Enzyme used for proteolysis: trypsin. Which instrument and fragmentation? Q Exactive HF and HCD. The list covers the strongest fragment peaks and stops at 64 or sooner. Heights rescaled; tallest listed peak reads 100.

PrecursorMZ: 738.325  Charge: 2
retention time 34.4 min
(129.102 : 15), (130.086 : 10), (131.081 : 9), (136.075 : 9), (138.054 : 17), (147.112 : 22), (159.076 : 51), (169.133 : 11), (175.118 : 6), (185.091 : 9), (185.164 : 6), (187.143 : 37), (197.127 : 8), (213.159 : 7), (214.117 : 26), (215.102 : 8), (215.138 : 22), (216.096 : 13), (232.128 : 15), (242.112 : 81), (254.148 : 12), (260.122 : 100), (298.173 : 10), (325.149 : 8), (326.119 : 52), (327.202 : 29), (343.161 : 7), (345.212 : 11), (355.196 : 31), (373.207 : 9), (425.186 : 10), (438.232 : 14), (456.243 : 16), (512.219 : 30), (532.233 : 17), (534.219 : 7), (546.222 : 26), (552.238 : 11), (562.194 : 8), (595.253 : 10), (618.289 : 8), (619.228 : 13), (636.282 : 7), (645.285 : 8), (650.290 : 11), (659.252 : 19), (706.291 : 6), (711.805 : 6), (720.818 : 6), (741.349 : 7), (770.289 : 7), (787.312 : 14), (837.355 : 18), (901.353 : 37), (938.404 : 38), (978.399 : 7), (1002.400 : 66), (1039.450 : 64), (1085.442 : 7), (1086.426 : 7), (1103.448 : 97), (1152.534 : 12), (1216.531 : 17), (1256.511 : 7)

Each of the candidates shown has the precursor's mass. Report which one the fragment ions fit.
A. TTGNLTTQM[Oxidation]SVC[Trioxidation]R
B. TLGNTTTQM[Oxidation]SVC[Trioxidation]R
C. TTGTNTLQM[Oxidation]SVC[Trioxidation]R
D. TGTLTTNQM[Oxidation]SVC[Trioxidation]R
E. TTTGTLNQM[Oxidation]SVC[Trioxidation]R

Answer: D
Matched b and y ion counts: 8 for A, 7 for B, 8 for C, 13 for D and 7 for E.

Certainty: 90%
Annotated peaks:
y1: 175.118
y2: 326.119
y3: 425.186
y4: 512.219
y5: 659.252
y6: 787.312
y7: 901.353
y8: 1002.400
y9: 1103.448
y10: 1216.531
b2: 159.076
b3: 260.122
b4: 373.207
y5-CH4SO: 595.253
y6-NH3: 770.289
y7-CH4SO: 837.355
y8-CH4SO: 938.404
y9-CH4SO: 1039.450
y9-H2O: 1085.442
y9-NH3: 1086.426
y10-CH4SO: 1152.534
y11-H2O²⁺: 650.290
b3-H2O: 242.112
b4-H2O: 355.196
b5-H2O: 456.243
a2: 131.081
a3: 232.128
a4: 345.212
int(TL-CO): 187.143
int(TL-H2O): 197.127
int(TL): 215.138
int(TN): 216.096